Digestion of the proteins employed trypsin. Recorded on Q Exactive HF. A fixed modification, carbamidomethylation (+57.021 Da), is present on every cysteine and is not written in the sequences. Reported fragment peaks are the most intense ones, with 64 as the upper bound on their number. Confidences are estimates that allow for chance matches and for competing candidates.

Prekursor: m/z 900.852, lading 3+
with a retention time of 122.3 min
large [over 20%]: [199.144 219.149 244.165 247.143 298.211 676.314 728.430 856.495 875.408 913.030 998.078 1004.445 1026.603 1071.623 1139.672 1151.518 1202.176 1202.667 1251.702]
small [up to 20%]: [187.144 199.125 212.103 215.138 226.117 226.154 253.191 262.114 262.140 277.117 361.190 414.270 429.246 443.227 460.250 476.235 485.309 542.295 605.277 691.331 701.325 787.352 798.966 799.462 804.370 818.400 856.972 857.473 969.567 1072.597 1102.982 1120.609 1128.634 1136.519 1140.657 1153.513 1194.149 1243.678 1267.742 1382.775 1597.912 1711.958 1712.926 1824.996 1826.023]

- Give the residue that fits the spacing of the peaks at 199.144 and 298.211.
  The observed gap, 99.067, agrees with the residue mass of valine (V), 99.068.

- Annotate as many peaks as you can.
  - 244.165: y2+
- 414.270: y4+
- 485.309: y5+
- 728.430: y8+
- 856.495: y9+
- 969.567: y10+
- 1026.603: y11+
- 1139.672: y12+
- 1382.775: y14+
- 798.966: y16++
- 1711.958: y17+
- 913.030: y18++
- 998.078: y20++
- 1071.623: y21++
- 1128.634: y22++
- 1202.176: y23++
- 1251.702: y24++
- 199.144: b2+
- 298.211: b3+
- 226.154: y2-H2O+
- 199.125: y4-NH3++
- 542.295: b5-NH3+
- 857.473: b16-H2O++
- 187.144: internal TL-CO
- 215.138: internal TL
- 219.149: internal VF-CO
- 247.143: internal VF
- 799.462: y16++ 13C
- 1202.667: y23++ 13C

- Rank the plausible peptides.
  VVVFNFGILDTLDKLGLQGSVAGLPK
How sure: 99%
Alternative assignments: none close

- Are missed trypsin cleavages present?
  The missed-cleavage count is 1, with no cut after K14.

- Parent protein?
  Iron-siderophore ABC transporter (Binding lipoprotein) (BATR1942_20615, A0ABM5M4E2), residues 57 to 82.